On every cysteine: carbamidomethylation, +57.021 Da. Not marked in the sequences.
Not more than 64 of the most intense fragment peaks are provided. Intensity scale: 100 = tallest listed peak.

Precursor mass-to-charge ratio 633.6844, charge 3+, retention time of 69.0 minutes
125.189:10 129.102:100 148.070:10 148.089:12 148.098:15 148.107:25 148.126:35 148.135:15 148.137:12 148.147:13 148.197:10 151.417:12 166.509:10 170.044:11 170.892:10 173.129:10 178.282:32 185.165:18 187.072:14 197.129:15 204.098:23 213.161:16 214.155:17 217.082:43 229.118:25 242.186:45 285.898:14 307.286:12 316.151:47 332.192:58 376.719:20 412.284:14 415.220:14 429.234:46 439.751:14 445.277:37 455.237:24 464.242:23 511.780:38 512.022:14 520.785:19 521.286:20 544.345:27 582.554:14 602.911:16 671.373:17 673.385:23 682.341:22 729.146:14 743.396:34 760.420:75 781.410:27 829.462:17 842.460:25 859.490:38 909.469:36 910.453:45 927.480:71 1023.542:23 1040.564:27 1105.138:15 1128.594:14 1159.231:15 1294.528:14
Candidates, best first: {"QIEKEAVEIVSEVLKNA": "99%"}
PTMs: none
Molecular formula: C83H143N21O29
Precursor error: -2.5 ppm
Protein: Phosphoglucomutase (pgm, P36938)
Residues: 530-546
Protein's organism: Escherichia coli
Measured neutral mass: 1898.031 Da
Order not fixed by the main ion series: Q1-I2, E3-E8, N16-A17
Explained peaks:
185.165 → int IV-CO
187.072 → y2-NH3
204.098 → y2
213.161 → int IV
214.155 → a2
217.082 → int SE
229.118 → int VE
242.186 → int LK
316.151 → int VSE
332.192 → y3
415.220 → int VSEV
429.234 → int EIVS
445.277 → y4
455.237 → b8-H2O²⁺
464.242 → b8²⁺
511.780 → b9-H2O²⁺
520.785 → b9²⁺
521.286 → b9²⁺ M+1
544.345 → y5
673.385 → y6
682.341 → b6-NH3
743.396 → y7-NH3
760.420 → y7
781.410 → b7-NH3
829.462 → y15²⁺
842.460 → y8-NH3
859.490 → y8
909.469 → b8-H2O
910.453 → b8-NH3
927.480 → b8
1023.542 → b9-NH3
1040.564 → b9

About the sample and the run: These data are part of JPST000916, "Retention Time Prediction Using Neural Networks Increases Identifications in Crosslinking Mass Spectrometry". In terms of species, the sample is from Escherichia coli. Enzyme used for proteolysis: trypsin. The experiment used Q Exactive as its mass spectrometer.